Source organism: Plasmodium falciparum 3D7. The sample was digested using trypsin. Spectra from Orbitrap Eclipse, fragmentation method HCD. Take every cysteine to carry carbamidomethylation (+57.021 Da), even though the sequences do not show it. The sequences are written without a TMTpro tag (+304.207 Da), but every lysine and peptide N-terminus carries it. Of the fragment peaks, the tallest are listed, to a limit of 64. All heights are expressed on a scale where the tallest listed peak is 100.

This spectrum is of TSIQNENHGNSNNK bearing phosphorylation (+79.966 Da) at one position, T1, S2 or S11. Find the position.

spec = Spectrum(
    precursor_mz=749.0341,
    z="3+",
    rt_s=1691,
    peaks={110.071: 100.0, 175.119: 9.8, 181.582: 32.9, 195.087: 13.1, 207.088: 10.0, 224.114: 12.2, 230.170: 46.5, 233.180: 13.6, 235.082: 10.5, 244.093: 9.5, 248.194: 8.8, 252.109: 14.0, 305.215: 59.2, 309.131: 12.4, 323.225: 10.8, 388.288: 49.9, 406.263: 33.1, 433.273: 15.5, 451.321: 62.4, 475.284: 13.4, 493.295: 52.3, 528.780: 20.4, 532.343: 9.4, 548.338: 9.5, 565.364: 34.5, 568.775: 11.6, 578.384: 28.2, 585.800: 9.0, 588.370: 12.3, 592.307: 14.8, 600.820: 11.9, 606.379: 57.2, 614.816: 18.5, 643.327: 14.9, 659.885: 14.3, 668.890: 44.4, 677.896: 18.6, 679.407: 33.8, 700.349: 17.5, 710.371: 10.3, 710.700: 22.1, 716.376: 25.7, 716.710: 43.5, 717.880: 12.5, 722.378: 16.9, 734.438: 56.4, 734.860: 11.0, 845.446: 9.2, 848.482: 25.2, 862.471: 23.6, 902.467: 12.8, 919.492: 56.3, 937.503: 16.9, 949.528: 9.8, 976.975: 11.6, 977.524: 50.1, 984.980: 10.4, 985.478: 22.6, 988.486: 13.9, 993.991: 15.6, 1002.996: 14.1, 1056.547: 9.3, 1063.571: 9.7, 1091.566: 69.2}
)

The modification is on S11: TSIQNENHGNS[+79.9663]NNK. The evidence from b3 at 606.379, b4 at 734.438 and b7 at 1091.566 fits S11 and not S2. A modification at S11 accounts for b3 at 606.379, b4 at 734.438 and b7 at 1091.566, whereas one at T1 does not.

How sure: 99%
Ion assignments:
  110.07 imm. H
  195.09 internal-HG
  224.11 internal-NH-CO
  244.09 internal-NE
  252.11 internal-NH
  305.22 tag ion
  309.13 internal-NHG
  406.26 b1
  451.32 y1
  475.28 b2-H2O
  493.30 b2
  528.78 y7-H3PO4²⁺
  548.34 y2-NH3
  565.36 y2
  578.38 a3
  585.80 y8-H3PO4²⁺
  588.37 b3-H2O
  606.38 b3
  614.82 b8²⁺
  643.33 b9²⁺
  679.41 y3
  700.35 b10²⁺
  716.38 p-H3PO4³⁺
  716.71 p-H3PO4³⁺ iso1
  734.44 b4
  734.86 b11-H3PO4²⁺
  848.48 b5
  862.47 y5-H3PO4
  919.49 y6-H3PO4
  949.53 a6
  977.52 b6
  1056.55 y7-H3PO4
  1063.57 a7
  1091.57 b7